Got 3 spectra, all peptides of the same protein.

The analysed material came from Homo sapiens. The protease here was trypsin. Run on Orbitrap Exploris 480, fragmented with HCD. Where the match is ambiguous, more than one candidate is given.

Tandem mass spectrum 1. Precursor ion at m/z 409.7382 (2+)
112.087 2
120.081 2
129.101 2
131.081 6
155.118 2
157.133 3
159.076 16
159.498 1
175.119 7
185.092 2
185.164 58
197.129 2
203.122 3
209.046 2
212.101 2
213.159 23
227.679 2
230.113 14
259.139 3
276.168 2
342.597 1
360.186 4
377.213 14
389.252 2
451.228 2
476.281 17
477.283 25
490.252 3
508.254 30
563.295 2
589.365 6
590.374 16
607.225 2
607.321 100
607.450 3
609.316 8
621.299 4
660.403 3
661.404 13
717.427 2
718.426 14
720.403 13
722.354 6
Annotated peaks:
175.119 y1
276.168 y2
389.252 y3
476.281 y4
589.365 y5
660.403 y6
717.427 y7
159.076 b2
230.113 b3
259.139 y2-NH3
212.101 b3-H2O
131.081 a2
112.087 imm. R-NH3
Call: TGAISLTR
Confidence in the match: confident
Probable co-eluting peptide: VIVMTTR, 2+, precursor 410.24. Ions: b2 213.159, y3 377.213, y4 508.254, y5 607.321, y6 720.403

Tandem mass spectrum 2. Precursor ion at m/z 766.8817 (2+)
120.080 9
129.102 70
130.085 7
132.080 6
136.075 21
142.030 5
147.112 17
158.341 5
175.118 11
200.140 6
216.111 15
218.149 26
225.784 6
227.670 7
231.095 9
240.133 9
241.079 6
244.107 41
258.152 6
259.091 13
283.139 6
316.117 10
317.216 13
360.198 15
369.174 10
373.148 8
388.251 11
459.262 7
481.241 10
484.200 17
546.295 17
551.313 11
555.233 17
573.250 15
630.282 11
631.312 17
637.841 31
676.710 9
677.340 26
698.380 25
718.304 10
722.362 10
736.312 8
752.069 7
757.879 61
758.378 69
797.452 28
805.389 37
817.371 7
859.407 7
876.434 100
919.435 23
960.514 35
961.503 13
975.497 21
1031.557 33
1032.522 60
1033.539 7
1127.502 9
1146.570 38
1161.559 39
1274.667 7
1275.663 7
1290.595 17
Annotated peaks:
147.112 y1
218.149 y2
317.216 y3
388.251 y4
551.313 y5
698.380 y6
797.452 y7
960.514 y8
1031.557 y9
1146.570 y10
1274.667 y11
637.841 y11++
259.091 b2
573.250 b5
736.312 b6
129.102 y1-H2O
130.085 y1-NH3
200.140 y2-H2O
241.079 b2-H2O
369.174 b3-H2O
484.200 b4-H2O
555.233 b5-H2O
718.304 b6-H2O
817.371 b7-H2O
1127.502 b9-H2O
231.095 a2
757.879 parent-H2O++
758.378 parent-NH3++
481.241 internal AYVF
120.080 imm. F
136.075 imm. Y
1275.663 y11 13C
Call: EEKDAYVFYAVAK
Confidence in the match: confident
Probable co-eluting peptide: GWEEGVAQMSVGQR, 2+, precursor 767.35. Ions: y1 175.118, b2 244.107, y3 360.198, b3 373.148, y4 459.262, y5 546.295, y6 677.340, y7 805.389, y8 876.434, y9 975.497, y10 1032.522, y11 1161.559

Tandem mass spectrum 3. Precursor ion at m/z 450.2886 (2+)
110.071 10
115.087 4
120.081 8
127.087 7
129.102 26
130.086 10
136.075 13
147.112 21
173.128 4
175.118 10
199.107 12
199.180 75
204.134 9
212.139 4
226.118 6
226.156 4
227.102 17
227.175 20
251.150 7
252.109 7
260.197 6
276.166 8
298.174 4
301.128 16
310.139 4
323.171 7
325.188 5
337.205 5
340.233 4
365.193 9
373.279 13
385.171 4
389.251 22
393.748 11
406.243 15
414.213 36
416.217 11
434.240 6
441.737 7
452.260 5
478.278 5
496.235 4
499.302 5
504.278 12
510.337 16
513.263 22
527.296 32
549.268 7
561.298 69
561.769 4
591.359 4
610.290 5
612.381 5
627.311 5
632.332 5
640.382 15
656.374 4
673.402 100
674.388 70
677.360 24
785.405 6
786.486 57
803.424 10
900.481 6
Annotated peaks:
147.112 y1
260.197 y2
373.279 y3
510.337 y4
673.402 y5
337.205 y5++
786.486 y6
393.748 y6++
227.175 b2
527.296 b4
640.382 b5
129.102 y1-H2O
130.086 y1-NH3
656.374 y5-NH3
199.180 a2
499.302 a4
612.381 a5
251.150 internal HI
301.128 internal YH
414.213 internal LYH
110.071 imm. H
136.075 imm. Y
Call: ILYHIIK
Confidence in the match: confident
Probable co-eluting peptide: KPPQPELGDLTR, 3+, precursor 450.92. Ions: y1 175.118, b2 226.156, y2 276.166, y3 389.251, y4 504.278, y5 561.298, b6 677.360, y7 803.424, y8 900.481

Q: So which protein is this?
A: Cadherin-17 (CDH17, Q12864).

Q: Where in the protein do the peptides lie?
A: TGAISLTR (186-193), EEKDAYVFYAVAK (301-313), ILYHIIK (487-493).

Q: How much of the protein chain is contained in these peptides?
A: Covered residues: 28/832 (3%).